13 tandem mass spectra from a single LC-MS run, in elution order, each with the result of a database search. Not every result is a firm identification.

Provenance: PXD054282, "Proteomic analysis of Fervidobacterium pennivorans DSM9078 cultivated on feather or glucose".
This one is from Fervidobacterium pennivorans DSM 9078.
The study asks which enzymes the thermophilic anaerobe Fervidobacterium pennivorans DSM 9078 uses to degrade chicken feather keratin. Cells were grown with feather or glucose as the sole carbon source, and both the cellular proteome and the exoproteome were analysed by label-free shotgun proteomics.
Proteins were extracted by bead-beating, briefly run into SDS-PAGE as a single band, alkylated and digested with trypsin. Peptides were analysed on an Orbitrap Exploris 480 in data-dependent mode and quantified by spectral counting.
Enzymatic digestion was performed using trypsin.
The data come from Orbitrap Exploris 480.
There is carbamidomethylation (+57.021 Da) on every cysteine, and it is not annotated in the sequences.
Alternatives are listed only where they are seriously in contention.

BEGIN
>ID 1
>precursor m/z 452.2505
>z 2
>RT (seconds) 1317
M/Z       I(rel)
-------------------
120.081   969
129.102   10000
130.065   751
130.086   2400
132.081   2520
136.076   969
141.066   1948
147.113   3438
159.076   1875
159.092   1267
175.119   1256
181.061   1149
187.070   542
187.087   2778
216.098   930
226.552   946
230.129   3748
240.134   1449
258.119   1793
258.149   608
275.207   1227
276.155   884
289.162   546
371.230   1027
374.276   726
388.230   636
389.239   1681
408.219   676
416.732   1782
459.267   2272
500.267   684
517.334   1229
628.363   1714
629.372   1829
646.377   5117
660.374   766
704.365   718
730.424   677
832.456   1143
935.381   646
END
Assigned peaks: 129.102 (y1-H2O), 646.377 (y5), 230.129 (a2), 147.113 (y1), 130.086 (y1-NH3), 416.732 (y6++), 628.363 (y5-H2O), 389.239 (y3), 159.092 (imm. W), 517.334 (y4), 832.456 (y6), 371.230 (y3-H2O), 276.155 (y2), 408.219 (y6-NH3++)
Best match: AWEKLEK - very high, 99%
PTMs: none | Monoisotopic mass: 902.4862 Da | Share of listed intensity explained: 54% | Source protein: DNA-directed RNA polymerase subunit beta' (rpoC, H9UF08) | Species: Fervidobacterium pennivorans

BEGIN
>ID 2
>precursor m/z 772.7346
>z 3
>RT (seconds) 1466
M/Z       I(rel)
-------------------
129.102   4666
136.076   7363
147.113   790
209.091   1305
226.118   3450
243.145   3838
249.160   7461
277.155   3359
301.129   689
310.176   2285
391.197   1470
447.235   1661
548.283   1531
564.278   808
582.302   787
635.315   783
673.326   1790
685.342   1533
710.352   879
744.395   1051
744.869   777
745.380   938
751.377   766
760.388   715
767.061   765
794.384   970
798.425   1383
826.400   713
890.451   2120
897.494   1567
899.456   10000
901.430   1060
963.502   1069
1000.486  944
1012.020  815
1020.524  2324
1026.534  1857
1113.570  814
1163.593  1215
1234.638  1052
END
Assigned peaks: 899.456 (y15++), 249.160 (a2), 136.076 (imm. Y), 129.102 (y1-H2O), 243.145 (internal-NK), 277.155 (b2), 1020.524 (y17++), 310.176 (y2), 890.451 (y15-H2O++), 1026.534 (y8), 447.235 (y3), 897.494 (y7), 685.342 (y5), 548.283 (y4), 391.197 (b3), 798.425 (y6), 1163.593 (y9), 963.502 (y16++), 1234.638 (y10), 794.384 (y13++), 710.352 (b12++), 1012.020 (y17-NH3++), 564.278 (internal-PLSHE), 147.113 (y1), 582.302 (y9++), 635.315 (internal-PLSHEA), 751.377 (b13-NH3++), 767.061 (prec-NH3+++), 301.129 (internal-HY)
Best match: YLNKPLSHEAHEVIHTHYK - very high, 99%
PTMs: none | Monoisotopic mass: 2315.1811 Da | Share of listed intensity explained: 83% | Source protein: Hydrogenase, Fe-only (Ferpe_0862, H9UBT3) | Species: Fervidobacterium pennivorans

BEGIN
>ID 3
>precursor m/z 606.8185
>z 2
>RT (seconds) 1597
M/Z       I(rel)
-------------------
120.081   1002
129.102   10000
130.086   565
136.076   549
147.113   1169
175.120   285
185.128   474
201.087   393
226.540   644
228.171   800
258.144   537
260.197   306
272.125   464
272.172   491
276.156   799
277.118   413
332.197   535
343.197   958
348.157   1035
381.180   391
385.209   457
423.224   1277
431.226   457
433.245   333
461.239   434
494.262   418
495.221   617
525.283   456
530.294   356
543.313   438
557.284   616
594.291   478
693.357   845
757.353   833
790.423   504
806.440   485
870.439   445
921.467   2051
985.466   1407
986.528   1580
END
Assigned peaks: 129.102 (y1-H2O), 921.467 (y8-CH4SO), 985.466 (y8), 147.113 (y1), 343.197 (b3), 693.357 (y6-CH4SO), 757.353 (y6), 228.171 (b2), 495.221 (y4), 557.284 (y9++), 130.086 (y1-NH3), 136.076 (imm. Y), 806.440 (y7-CH4SO), 594.291 (y5), 431.226 (y4-CH4SO), 525.283 (y9-CH4SO++), 870.439 (y7), 277.118 (y2-NH3), 381.180 (y3), 530.294 (y5-CH4SO)
Best match: VKDIYVNSM[Oxidation]K - very high, 99%
PTMs: oxidation on M9 | Monoisotopic mass: 1211.6220 Da | Share of listed intensity explained: 66% | Source protein: 3-oxoacyl-[acyl-carrier-protein] synthase 2 (Ferpe_0891, H9UBW0) | Species: Fervidobacterium pennivorans

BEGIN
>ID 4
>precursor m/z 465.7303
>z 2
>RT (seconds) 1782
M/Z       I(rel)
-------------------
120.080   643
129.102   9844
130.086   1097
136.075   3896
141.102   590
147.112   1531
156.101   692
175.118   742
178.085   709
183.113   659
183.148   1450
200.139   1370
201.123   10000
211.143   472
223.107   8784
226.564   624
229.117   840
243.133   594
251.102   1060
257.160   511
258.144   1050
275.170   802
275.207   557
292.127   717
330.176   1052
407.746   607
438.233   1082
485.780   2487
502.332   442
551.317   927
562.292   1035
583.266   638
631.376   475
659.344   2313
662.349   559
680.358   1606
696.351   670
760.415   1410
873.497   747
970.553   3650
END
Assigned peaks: 129.102 (y1-H2O), 223.107 (a2), 136.075 (imm. Y), 680.358 (y5), 147.112 (y1), 130.086 (y1-NH3), 438.233 (y3), 251.102 (b2), 258.144 (y2-NH3), 551.317 (y4), 275.170 (y2), 662.349 (y5-H2O), 257.160 (y2-H2O)
Best match: SYELYQK - very high, 99%
PTMs: none | Monoisotopic mass: 929.4494 Da | Share of listed intensity explained: 48% | Source protein: CRISPR-associated protein, Cmr2 family (Ferpe_1536, H9UDL1) | Species: Fervidobacterium pennivorans

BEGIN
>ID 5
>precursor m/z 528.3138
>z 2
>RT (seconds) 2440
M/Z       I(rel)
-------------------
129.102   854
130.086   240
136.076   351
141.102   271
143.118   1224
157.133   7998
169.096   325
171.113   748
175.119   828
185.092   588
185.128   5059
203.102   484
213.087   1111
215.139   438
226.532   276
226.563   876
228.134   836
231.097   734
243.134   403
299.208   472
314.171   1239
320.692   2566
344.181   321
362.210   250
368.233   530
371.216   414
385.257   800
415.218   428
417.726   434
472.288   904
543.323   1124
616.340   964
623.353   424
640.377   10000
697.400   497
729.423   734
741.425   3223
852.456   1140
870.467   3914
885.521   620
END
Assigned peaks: 143.118 (a2), 616.340 (y7), 129.102 (y1-H2O), 228.134 (b3), 171.113 (b2), 729.423 (y8), 885.521 (y10), 299.208 (y3-H2O), 130.086 (y1-NH3)
Best match: AVGVIGGGQLGK - high, 90%
PTMs: none | Monoisotopic mass: 1054.6135 Da | Share of listed intensity explained: 12% | Source protein: N5-carboxyaminoimidazole ribonucleotide synthase (purK, H9UD54) | Species: Fervidobacterium pennivorans
Likely also present: ALETPASPIR, charge 2, m/z 527.80; its peaks: 175.119 (y1), 185.128 (b2), 314.171 (b3), 385.257 (y3), 415.218 (b4), 472.288 (y4), 543.323 (y5), 640.377 (y6), 741.425 (y7), 870.467 (y8)

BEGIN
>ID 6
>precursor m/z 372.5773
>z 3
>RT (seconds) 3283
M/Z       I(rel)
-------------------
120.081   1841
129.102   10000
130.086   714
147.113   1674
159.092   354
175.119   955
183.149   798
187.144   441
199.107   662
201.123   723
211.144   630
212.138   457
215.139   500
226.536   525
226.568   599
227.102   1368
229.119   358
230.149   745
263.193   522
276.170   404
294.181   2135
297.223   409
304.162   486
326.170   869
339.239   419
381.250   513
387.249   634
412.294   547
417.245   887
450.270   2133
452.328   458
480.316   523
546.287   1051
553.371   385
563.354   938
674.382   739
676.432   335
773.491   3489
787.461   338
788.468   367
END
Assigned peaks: 129.102 (y1-H2O), 773.491 (y7), 294.181 (y2), 450.270 (y4), 120.081 (imm. F), 147.113 (y1), 563.354 (y5), 130.086 (y1-NH3), 387.249 (y7++), 480.316 (internal-PLLGV), 381.250 (internal-PLLG), 215.139 (b2), 304.162 (internal-GVF), 187.144 (a2), 339.239 (internal-KPL), 276.170 (y2-H2O), 553.371 (b5), 676.432 (y6)
Best match: LTKPLLGVFK - very high, 99%
PTMs: none | Monoisotopic mass: 1114.7114 Da | Share of listed intensity explained: 66% | Source protein: Large ribosomal subunit protein uL3 (rplC, H9UD97) | Species: Fervidobacterium pennivorans

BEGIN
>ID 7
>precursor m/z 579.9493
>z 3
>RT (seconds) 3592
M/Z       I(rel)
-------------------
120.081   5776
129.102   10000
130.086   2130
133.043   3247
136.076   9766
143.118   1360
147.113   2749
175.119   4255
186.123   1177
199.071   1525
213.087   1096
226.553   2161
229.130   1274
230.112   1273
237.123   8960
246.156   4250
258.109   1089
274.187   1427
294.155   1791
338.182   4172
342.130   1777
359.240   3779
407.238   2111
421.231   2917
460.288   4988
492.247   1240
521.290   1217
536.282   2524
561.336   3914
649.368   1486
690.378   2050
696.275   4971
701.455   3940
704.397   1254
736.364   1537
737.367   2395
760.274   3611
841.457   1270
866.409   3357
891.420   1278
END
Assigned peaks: 129.102 (y1-H2O), 136.076 (imm. Y), 237.123 (a2), 147.113 (y1), 737.367 (y13++), 130.086 (y1-NH3), 342.130 (internal-PED), 891.420 (y8), 258.109 (internal-DAA)
Best match: TYPEDLKEQVDAAMK - low, 60%; anything else - low, 40%
Likely also present: GVHIEICGICM[Oxidation]DYR, charge 3, m/z 580.26; its peaks: 175.119 (y1), 294.155 (b3), 338.182 (y2), 407.238 (b4), 536.282 (b5), 649.368 (b6), 760.274 (y5)

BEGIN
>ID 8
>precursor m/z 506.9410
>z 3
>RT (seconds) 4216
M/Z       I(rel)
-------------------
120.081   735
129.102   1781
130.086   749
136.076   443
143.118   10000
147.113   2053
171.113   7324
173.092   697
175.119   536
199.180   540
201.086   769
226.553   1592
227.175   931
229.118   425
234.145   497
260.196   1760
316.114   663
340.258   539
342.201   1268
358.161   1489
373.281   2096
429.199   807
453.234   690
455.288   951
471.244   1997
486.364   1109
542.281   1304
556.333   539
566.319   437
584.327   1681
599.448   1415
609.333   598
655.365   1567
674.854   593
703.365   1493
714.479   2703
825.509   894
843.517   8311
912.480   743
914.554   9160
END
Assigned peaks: 143.118 (a2), 171.113 (b2), 703.365 (y12++), 120.081 (imm. F), 609.333 (y10++), 674.854 (y11++), 175.119 (y1)
Best match: LGMSIRFPVDEVR - high, 90%
PTMs: none | Monoisotopic mass: 1517.8024 Da | Share of listed intensity explained: 29% | Source protein: DNA gyrase subunit A (gyrA, H9UC65) | Species: Fervidobacterium pennivorans
Likely also present: VAEDLLLIK, charge 2, m/z 507.32; its peaks: 147.113 (y1), 260.196 (y2), 373.281 (y3), 486.364 (y4), 599.448 (y5), 714.479 (y6), 843.517 (y7), 914.554 (y8)

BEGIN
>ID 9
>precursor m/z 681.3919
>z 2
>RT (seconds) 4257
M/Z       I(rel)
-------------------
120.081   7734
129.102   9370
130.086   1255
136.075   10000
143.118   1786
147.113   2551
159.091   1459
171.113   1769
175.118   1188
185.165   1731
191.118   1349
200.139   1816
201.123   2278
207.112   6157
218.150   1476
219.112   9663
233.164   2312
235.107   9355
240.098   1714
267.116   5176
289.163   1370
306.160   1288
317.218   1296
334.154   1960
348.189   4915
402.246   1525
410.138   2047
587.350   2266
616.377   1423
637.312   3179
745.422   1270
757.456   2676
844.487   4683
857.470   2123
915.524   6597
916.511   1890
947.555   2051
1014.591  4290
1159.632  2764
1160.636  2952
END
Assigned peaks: 129.102 (y1-H2O), 235.107 (b2), 120.081 (imm. F), 915.524 (y10), 207.112 (a2), 348.189 (b3), 844.487 (y9), 1014.591 (y11), 757.456 (y8), 147.113 (y1), 201.123 (y2-NH3), 587.350 (y6), 200.139 (y2-H2O), 143.118 (internal-VA-CO), 171.113 (internal-VA), 218.150 (y2), 317.218 (y3), 130.086 (y1-NH3)
Best match: SFIVASGIGNVVAK - very high, 99%
PTMs: none | Monoisotopic mass: 1360.7715 Da | Share of listed intensity explained: 54% | Source protein: L-serine dehydratase (Ferpe_1854, H9UEG1) | Species: Fervidobacterium pennivorans

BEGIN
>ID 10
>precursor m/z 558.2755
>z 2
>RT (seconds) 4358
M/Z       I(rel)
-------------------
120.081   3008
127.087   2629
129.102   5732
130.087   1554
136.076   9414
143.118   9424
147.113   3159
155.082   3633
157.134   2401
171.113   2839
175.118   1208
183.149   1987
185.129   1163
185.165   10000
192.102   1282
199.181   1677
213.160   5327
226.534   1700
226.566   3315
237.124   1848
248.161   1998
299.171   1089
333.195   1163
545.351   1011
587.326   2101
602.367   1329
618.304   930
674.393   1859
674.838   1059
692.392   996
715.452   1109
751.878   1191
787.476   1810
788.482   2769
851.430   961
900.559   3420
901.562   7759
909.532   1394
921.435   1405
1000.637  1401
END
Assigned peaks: 136.076 (imm. Y), 129.102 (y1-H2O), 147.113 (y1), 120.081 (imm. F), 237.124 (a2), 130.087 (y1-NH3), 333.195 (y2), 851.430 (y6)
Best match: YTEFLEWK - high, 90%
PTMs: none | Monoisotopic mass: 1114.5335 Da | Share of listed intensity explained: 24% | Source protein: Rad50/SbcC-type AAA domain-containing protein (Ferpe_1043, H9UCA7) | Species: Fervidobacterium pennivorans

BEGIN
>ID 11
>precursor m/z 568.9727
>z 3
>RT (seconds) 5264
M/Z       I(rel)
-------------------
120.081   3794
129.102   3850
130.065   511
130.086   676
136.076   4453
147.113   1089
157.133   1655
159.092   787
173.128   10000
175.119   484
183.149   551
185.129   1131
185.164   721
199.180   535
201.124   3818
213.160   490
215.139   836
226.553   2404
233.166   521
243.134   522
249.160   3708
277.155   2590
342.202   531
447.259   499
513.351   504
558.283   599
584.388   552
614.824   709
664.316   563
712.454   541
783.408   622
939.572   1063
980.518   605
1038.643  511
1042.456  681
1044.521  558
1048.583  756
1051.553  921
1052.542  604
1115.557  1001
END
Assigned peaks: 173.128 (a2), 136.076 (imm. Y), 129.102 (y1-H2O), 201.124 (b2), 120.081 (imm. F), 249.160 (internal-LY-CO), 277.155 (internal-LY), 157.133 (internal-IA-CO), 185.129 (internal-IA), 147.113 (y1), 1115.557 (y9), 1051.553 (b9-H2O), 185.164 (internal-VL-CO), 614.824 (y10++), 130.086 (y1-NH3), 783.408 (y6), 980.518 (y8-CH4SO), 1052.542 (b9-NH3), 558.283 (y9++), 1044.521 (y8), 213.160 (internal-VL)
Best match: TVLYIANFFKDVM[Oxidation]K - high, 90%
PTMs: oxidation on M13 | Monoisotopic mass: 1703.8957 Da | Share of listed intensity explained: 77% | Source protein: Dipeptidyl aminopeptidase/acylaminoacyl peptidase (Ferpe_1527, H9UDK2) | Species: Fervidobacterium pennivorans

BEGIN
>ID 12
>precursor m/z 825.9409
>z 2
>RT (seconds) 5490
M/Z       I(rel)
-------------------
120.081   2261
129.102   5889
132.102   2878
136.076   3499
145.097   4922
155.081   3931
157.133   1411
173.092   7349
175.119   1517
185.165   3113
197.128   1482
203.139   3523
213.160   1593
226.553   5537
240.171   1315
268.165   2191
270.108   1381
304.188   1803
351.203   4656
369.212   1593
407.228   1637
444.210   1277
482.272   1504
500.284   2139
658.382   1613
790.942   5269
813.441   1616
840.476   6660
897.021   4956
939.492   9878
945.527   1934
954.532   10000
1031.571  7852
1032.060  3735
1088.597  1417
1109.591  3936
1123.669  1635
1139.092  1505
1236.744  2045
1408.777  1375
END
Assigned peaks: 939.492 (y7), 1109.591 (y9), 136.076 (imm. Y), 175.119 (y1)
Best match: IGEELGIPVYLYER - low, 60%; anything else - low, 40%

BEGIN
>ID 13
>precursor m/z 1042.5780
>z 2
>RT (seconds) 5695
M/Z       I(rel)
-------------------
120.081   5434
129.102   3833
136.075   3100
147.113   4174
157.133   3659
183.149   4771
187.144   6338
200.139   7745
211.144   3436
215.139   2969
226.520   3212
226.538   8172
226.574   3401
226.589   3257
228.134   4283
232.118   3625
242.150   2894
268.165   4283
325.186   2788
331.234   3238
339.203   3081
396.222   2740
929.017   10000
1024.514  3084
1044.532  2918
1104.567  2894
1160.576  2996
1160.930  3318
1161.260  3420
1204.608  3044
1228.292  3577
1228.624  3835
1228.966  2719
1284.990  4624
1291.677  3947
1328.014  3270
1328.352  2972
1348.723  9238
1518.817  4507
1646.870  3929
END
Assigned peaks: 929.017 (y21++), 1348.723 (y15), 200.139 (a2), 120.081 (imm. F), 1518.817 (y17), 228.134 (b2), 268.165 (internal-PIG), 147.113 (y1), 1646.870 (y19), 129.102 (y1-H2O), 331.234 (y3), 339.203 (internal-PIGA), 242.150 (internal-IGA), 325.186 (b3), 396.222 (internal-PIGAG)
Best match: NIPIGAGLGGGSSNAAGFLVALK - high, 90%
PTMs: none | Monoisotopic mass: 2083.1426 Da | Share of listed intensity explained: 44% | Source protein: 4-diphosphocytidyl-2-C-methyl-D-erythritol kinase (ispE, H9UES8) | Species: Fervidobacterium pennivorans